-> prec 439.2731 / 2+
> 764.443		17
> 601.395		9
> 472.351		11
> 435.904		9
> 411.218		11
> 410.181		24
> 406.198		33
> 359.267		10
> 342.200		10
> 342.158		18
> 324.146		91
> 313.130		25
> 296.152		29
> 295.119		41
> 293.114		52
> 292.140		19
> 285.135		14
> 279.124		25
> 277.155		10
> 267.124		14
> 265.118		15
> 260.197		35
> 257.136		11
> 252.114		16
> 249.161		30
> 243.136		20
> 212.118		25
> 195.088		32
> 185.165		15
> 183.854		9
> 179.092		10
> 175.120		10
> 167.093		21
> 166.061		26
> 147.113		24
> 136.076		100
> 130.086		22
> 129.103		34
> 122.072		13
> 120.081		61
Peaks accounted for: y1-H2O = 129.103, y1-NH3 = 130.086, immonium Y = 136.076, y1 = 147.113, a2 = 249.161, y2 = 260.197, b2 = 277.155, internal EIV = 342.200, y3 = 359.267, b3 = 406.198, y4 = 472.351, y5 = 601.395
Sequence: IYEIVLK 0.99
PTMs: none; Molecular formula: C43H72N8O11; Monoisotopic mass: 876.5321 Da; Mass error: -0.5 ppm; Intensity explained: 33%; Backbone bonds with an ion: 5 of 6; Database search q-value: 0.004; From protein: Xaa-Pro aminopeptidase (pepP, B4F0P2); Residues: 287-293; Neutral mass: 876.532 Da; Residues the ladder does not order: I1-Y2

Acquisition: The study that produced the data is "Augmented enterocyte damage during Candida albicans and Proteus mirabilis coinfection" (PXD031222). Species listed for the study: Candida albicans and Proteus mirabilis HI4320. Sample conditions: strain: HI4320; medium: KBM cell culture medium; treatment: none (unconditioned medium); time: 5 h. enzyme=trypsin. MS instrument: Q Exactive HF.